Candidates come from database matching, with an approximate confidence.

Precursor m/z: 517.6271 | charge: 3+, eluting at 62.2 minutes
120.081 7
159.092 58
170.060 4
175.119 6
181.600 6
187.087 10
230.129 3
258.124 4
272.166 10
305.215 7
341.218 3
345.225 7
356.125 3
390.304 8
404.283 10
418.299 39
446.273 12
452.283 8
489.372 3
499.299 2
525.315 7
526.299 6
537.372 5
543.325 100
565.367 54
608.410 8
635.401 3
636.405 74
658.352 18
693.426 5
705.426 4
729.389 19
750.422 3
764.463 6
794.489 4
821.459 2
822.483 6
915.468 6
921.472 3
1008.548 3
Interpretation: (tmtpro)-LFAWADPTGIR - secure
Theoretical neutral mass: 1549.8578 Da | Precursor mass error: +1.1 ppm | From protein: Intermembrane lipid transfer protein VPS13C (Vps13c, Q8BX70) | Protein positions: 3003-3013 | Neutral mass: 1549.859 Da | Order taken from the database: G9-I10
Interpreted peaks:
120.08,immonium F
159.09,immonium W
175.12,y1
230.13,internal AW-CO
258.12,internal AW
272.17,y5^2+
305.22,cleaved tag
345.23,y3
390.30,a1
418.30,b1
446.27,y4
525.32,y5-H2O
526.30,y5-NH3
537.37,a2
543.33,y5
565.37,b2
608.41,a3
636.41,b3
658.35,y6
729.39,y7
794.49,a4
822.48,b4
915.47,y8
1008.55,b6

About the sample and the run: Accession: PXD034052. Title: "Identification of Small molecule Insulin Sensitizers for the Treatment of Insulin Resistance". This sample is of Mus musculus origin. Sample conditions: multiplex: pooled TMTpro-16plex channels of mixed experimental conditions. Peptides were produced with trypsin as the protease. Run on Orbitrap Eclipse, fragmented with HCD.